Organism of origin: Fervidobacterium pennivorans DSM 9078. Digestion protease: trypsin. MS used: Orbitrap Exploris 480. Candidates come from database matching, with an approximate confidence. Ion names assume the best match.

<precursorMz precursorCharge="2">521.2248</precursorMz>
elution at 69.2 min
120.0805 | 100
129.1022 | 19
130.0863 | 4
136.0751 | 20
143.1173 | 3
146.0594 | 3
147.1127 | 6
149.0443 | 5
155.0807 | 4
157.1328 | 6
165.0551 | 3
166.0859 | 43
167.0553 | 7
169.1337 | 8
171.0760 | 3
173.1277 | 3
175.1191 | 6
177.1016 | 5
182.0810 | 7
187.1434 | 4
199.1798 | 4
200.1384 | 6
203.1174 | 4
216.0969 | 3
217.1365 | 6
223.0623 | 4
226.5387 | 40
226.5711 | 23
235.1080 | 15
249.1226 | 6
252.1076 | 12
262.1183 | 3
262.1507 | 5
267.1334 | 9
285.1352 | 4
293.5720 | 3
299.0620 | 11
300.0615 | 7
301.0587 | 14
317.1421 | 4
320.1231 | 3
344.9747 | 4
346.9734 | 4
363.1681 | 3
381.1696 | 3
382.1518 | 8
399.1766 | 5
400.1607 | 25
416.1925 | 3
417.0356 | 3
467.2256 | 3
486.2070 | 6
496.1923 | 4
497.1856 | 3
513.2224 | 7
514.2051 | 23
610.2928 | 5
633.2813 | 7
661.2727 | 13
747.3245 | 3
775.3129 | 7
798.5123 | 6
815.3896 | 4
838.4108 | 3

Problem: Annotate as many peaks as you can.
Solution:
166.0859	y1
267.1334	y2
400.1607	b3
514.2051	b4
661.2727	b5
775.3129	b6
249.1226	y2-18
363.1681	y3-18
382.1518	b3-18
496.1923	b4-18
235.1080	a2
486.2070	a4
633.2813	a5
747.3245	a6
216.0969	internal NT
252.1076	internal HN
262.1183	internal NF
285.1352	internal FH
399.1766	internal FHN
513.2224	internal HNFN
120.0805	immonium F

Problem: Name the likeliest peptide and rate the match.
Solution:
1. DFHNFNTF (prob. 98%)

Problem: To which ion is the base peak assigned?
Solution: Peak m/z 120.0805 -> immonium F: the immonium ion of phenylalanine.

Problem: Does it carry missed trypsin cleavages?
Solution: It has none.

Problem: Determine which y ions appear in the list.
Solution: y1 and y2.

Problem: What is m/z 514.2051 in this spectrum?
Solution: The ion observed at m/z 514.2051 is b4. It represents the first 4 residues (DFHN), charge 1+.